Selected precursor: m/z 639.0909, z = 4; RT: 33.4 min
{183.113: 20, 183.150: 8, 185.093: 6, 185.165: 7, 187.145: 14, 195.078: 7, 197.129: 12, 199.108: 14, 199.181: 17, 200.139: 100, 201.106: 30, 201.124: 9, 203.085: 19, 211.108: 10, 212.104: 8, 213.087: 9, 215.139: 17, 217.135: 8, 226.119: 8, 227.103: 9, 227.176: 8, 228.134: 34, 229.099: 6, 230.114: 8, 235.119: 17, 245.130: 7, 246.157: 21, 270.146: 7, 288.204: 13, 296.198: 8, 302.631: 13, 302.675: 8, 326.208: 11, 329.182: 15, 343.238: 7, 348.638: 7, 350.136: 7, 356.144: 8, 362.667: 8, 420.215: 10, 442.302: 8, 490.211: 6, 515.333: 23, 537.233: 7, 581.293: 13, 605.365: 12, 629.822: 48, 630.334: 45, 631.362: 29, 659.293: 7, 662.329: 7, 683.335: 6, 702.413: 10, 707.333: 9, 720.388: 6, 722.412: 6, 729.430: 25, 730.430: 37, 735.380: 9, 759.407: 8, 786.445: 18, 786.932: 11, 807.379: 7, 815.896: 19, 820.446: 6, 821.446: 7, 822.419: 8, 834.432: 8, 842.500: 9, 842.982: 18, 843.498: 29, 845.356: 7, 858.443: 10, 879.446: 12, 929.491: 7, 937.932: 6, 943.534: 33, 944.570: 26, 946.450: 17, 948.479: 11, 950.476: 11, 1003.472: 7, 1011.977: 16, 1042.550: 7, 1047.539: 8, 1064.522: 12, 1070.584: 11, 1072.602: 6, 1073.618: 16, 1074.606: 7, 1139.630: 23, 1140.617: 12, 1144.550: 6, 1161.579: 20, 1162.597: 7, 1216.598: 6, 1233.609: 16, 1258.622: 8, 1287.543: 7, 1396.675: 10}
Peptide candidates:
  KDLKPEEIGALTPPNAGSYHLFR: good
Matched intensity: 13%; Bonds covered: 7 of 22; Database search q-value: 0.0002; Source protein: Twinfilin (EmuJ_000985500, A0A068YIM3); Taxon: Echinococcus multilocularis; Neutral mass: 2552.334 Da
Fragment annotation: b2-18 (226.119), b2-17 (227.103), y11^3 (420.215), y10^2 (581.293), y11^2 (629.822), y5 (735.380), y6 (822.419), y7 (879.446), y8 (950.476), y9 (1064.522), y10-17 (1144.550), y10 (1161.579), y11 (1258.622)

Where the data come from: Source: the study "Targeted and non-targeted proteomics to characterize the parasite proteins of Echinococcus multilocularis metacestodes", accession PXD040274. Sample source (organism): Echinococcus multilocularis. Conditions of this sample: material: metacestode vesicle tissue; method: nanoLC C18, Q Exactive, data-dependent label-free. The protein sample was treated with trypsin for digestion. The fragmentation method was HCD.